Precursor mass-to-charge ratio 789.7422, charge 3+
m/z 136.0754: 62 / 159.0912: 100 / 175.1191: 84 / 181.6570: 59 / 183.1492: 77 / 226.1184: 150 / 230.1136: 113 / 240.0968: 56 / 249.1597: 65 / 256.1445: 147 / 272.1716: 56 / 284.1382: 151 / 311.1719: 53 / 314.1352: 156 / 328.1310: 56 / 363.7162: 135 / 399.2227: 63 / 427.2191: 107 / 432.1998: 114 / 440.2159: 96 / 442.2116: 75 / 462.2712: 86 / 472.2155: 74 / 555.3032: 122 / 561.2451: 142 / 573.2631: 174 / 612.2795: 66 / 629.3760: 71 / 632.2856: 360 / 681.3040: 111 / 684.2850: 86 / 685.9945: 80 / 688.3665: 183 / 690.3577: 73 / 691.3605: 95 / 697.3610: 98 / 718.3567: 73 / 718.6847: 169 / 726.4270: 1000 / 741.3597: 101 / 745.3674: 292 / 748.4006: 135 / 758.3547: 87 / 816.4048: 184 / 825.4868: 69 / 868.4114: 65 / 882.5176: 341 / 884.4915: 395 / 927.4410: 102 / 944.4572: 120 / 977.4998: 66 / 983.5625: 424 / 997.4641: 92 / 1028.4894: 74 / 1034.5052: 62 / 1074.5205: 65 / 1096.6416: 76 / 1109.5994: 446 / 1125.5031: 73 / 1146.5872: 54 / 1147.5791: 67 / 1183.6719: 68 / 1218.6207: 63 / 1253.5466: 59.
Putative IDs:
* TQQNTPAWQESITGVPAAQAIR	0.99
Monoisotopic mass: 2366.1979 Da
Share of listed intensity explained: 35%
Organism: Mycobacterium tuberculosis
Neutral mass: 2366.205 Da
Interpreted peaks: 159.0912: immonium W | 175.1191: y1 | 230.1136: b2 | 363.7162: y7^2 | 472.2155: b4 | 573.2631: b5 | 612.2795: internal PAWQE | 629.3760: y6 | 726.4270: y7 | 741.3597: b7 | 825.4868: y8 | 882.5176: y9 | 927.4410: b8 | 983.5625: y10 | 1096.6416: y11 | 1183.6719: y12 | 1253.5466: b11-H2O
Likely co-fragmented peptide: TDPIPVDQEDLAEQAIAEC[Carbamidomethyl]PR, 3+, precursor 789.71. Ions: 272.1716: y2 | 314.1352: b3 | 427.2191: b4 | 432.1998: y3 | 561.2451: y4 | 632.2856: y5 | 745.3674: y6 | 816.4048: y7 | 944.4572: y8

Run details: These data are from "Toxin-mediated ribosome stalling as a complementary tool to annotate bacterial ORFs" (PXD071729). This sample is of Mycobacterium tuberculosis H37Rv origin. The study uses induction of the ribosome-stalling toxin VapC4 in Mycobacterium tuberculosis to find newly synthesized proteins and help annotate open reading frames. A vapC4 expression plasmid was induced (or not) with anhydrotetracycline in a parental strain and a vapBC4 deletion strain, and nascent proteins were labelled and enriched. The protease used was trypsin. Which instrument? Orbitrap Eclipse.